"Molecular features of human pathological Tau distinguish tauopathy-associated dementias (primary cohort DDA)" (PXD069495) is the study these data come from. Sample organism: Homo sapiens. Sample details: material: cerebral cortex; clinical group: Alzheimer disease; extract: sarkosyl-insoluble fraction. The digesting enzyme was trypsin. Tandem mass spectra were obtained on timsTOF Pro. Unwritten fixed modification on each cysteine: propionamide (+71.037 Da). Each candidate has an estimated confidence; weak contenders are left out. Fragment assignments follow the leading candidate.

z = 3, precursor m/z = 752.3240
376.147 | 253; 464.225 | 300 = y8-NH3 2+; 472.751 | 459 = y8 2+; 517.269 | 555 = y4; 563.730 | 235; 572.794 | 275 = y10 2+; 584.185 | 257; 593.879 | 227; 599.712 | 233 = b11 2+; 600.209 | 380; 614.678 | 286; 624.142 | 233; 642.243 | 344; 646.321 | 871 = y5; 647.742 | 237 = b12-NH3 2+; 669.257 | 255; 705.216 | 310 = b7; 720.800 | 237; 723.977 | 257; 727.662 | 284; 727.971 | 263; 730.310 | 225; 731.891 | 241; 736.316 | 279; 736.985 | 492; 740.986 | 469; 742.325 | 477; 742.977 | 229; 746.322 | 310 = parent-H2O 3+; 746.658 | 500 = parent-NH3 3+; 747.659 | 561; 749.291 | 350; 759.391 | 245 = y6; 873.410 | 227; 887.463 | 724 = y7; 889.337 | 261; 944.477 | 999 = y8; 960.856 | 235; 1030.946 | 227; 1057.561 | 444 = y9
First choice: HSAEVAGYQDSIGQLENDLR with an iron(III) ion in place of three protons (+52.911 Da) (unlocalised)
Posterior probability: 0.40
Also possible: n/a